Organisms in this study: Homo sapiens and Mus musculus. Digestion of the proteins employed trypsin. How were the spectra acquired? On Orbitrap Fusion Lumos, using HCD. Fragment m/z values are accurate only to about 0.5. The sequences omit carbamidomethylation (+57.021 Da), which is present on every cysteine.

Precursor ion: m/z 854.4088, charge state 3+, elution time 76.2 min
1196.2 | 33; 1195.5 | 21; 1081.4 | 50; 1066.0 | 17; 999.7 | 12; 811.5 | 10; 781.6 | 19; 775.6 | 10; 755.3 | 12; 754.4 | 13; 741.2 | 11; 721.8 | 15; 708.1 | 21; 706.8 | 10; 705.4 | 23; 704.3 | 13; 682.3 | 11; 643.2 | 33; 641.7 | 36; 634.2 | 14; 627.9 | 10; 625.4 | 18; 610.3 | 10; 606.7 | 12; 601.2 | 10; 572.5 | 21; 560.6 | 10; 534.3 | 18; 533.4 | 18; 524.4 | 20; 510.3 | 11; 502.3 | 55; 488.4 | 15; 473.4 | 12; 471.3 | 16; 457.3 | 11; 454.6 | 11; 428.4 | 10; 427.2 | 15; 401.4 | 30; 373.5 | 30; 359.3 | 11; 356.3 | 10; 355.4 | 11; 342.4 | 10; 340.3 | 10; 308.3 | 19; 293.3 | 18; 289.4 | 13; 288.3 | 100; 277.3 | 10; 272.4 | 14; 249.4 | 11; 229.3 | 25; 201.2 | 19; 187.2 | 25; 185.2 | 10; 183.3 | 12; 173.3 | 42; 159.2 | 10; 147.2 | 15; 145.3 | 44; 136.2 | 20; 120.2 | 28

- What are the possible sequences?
  TADLYEFCFSDFPITEHELVK
Match confidence: strong

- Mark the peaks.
  120.2 -> imm(F); 136.2 -> imm(Y); 145.3 -> a2; 147.2 -> y1; 173.3 -> b2; 229.3 -> y2-NH3; 288.3 -> b3; 342.4 -> y3-NH3; 359.3 -> y3; 401.4 -> b4; 488.4 -> y4; 625.4 -> y5; 708.1 -> y12(2+); 754.4 -> y6; 781.6 -> y13(2+); 999.7 -> y16(2+); 1081.4 -> y17(2+); 1195.5 -> y19(2+)

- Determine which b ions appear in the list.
  b2, b3 and b4.

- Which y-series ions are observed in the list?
  y1, y3, y4, y5, y6, y12, y13, y16, y17 and y19.